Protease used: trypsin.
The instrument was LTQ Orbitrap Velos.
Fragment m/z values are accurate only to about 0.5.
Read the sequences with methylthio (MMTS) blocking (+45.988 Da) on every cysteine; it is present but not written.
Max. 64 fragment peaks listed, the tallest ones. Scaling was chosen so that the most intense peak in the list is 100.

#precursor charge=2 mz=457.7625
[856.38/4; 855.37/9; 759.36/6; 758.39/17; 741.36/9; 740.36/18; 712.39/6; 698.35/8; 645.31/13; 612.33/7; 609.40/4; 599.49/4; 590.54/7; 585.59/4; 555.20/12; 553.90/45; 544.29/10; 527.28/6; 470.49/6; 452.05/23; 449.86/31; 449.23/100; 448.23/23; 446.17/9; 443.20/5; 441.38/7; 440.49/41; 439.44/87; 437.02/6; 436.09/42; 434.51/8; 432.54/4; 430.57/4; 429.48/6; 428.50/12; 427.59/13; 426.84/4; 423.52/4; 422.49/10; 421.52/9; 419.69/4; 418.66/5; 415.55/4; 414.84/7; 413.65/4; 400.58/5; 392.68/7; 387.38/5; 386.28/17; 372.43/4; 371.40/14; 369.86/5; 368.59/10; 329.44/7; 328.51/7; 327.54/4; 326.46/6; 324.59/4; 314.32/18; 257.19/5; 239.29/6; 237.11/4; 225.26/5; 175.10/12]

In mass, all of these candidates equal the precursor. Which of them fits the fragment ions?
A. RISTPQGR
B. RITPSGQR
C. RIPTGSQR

B, that is, RITPSGQR.

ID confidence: near certain
Fragment ions: 449.23 is prec-18(2+), 314.32 is y(6)-18(2+), 740.36 is b(7), 758.39 is y(7), 645.31 is y(6), 555.20 is b(5), 175.10 is y(1), 544.29 is y(5), 612.33 is b(6), 759.36 is y(7) iso1, 712.39 is a(7)